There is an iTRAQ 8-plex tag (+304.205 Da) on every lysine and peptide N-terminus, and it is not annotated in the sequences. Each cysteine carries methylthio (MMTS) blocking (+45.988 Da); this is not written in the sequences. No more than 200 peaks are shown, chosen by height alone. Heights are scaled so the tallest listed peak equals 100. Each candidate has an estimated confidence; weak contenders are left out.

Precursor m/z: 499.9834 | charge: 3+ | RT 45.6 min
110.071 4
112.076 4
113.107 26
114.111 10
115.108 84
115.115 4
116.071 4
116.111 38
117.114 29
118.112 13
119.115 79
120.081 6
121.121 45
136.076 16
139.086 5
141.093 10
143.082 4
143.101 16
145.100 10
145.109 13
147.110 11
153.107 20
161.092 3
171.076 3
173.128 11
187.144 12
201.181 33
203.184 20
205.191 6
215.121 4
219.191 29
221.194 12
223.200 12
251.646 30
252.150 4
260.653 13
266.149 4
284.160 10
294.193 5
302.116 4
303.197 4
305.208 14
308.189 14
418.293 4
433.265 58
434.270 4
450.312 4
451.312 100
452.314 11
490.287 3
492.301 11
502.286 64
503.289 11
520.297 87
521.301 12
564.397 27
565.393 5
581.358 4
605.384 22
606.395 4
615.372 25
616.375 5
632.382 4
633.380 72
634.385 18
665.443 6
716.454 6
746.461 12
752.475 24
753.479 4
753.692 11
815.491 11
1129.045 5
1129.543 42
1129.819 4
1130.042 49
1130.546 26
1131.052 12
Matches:
1) QSLISTLK [almost certain, 99%]
Mods: only the fixed ones; Molecular formula: C53[13C]14H120N16[15N]2O19; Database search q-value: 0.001; Source protein: ADP-ribose pyrophosphatase, mitochondrial (Nudt9, A0A0V1F0D3); Protein's organism: Trichinella pseudospiralis
Peak assignments:
mz,ion
113.107,tag reporter
114.111,tag reporter
115.108,tag reporter
115.115,tag reporter
116.111,tag reporter
117.114,tag reporter
118.112,tag reporter
119.115,tag reporter
121.121,tag reporter
305.208,tag ion
433.265,b1
434.270,b1 iso1
451.312,y1
452.314,y1 iso1
492.301,a2
502.286,b2-H2O
503.289,b2-H2O iso1
520.297,b2
521.301,b2 iso1
564.397,y2
605.384,a3
615.372,b3-H2O
616.375,b3-H2O iso1
633.380,b3
634.385,b3 iso1
665.443,y3
746.461,b4
752.475,y4
753.479,y4 iso1
815.491,b5-H2O

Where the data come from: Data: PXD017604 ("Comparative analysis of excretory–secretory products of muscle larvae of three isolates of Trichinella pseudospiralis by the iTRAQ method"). organism=Trichinella pseudospiralis. Sample details: material: excretory-secretory products of muscle larvae; time: muscle larva stage; isolates mixed: USA, Australia, Russia (2 channels each). Digestion was done with trypsin. MS/MS acquired on Q Exactive.